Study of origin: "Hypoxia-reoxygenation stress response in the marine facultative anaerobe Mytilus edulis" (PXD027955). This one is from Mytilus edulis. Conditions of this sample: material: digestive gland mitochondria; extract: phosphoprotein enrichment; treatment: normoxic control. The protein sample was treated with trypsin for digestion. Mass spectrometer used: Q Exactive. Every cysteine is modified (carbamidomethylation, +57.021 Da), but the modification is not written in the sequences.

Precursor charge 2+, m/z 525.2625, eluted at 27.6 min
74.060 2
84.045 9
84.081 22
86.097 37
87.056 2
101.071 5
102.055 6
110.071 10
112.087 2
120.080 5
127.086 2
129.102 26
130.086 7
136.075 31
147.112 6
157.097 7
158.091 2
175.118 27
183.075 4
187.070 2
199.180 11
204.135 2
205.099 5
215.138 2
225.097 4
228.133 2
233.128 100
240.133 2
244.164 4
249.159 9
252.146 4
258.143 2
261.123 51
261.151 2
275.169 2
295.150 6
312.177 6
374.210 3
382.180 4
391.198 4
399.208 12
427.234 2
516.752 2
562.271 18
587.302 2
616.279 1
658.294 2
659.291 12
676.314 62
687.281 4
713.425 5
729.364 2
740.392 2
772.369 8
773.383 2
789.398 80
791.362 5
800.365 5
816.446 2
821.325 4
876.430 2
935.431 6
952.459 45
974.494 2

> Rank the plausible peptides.
PYINYSHR
Estimated probability: 0.99

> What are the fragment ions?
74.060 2 n/a
84.045 9 n/a
84.081 22 n/a
86.097 37 immonium L/I
87.056 2 immonium N
101.071 5 n/a
102.055 6 n/a
110.071 10 immonium H
112.087 2 immonium R-NH3
120.080 5 n/a
127.086 2 n/a
129.102 26 n/a
130.086 7 n/a
136.075 31 immonium Y
147.112 6 n/a
157.097 7 n/a
158.091 2 y(1)-NH3
175.118 27 y(1)
183.075 4 n/a
187.070 2 n/a
199.180 11 n/a
204.135 2 n/a
205.099 5 n/a
215.138 2 n/a
225.097 4 int. SH
228.133 2 int. IN
233.128 100 a(2)
240.133 2 n/a
244.164 4 n/a
249.159 9 n/a
252.146 4 n/a
258.143 2 n/a
261.123 51 b(2)
261.151 2 n/a
275.169 2 n/a
295.150 6 y(2)-NH3
312.177 6 y(2)
374.210 3 b(3)
382.180 4 y(3)-NH3
391.198 4 int. YIN
399.208 12 y(3)
427.234 2 n/a
516.752 2 precursor-NH3++
562.271 18 y(4)
587.302 2 n/a
616.279 1 n/a
658.294 2 n/a
659.291 12 y(5)-NH3
676.314 62 y(5)
687.281 4 n/a
713.425 5 n/a
729.364 2 n/a
740.392 2 n/a
772.369 8 y(6)-NH3
773.383 2 n/a
789.398 80 y(6)
791.362 5 n/a
800.365 5 n/a
816.446 2 n/a
821.325 4 n/a
876.430 2 n/a
935.431 6 y(7)-NH3
952.459 45 y(7)
974.494 2 n/a

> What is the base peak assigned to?
The annotation at m/z 233.128 is a(2), which stands for the first 2 residues (PY), charge 1+, minus CO.

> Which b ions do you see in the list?
b2 and b3.

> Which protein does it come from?
Galectin domain-containing protein (MEDL_66897, A0A8S3VNS3), residues 146 to 153.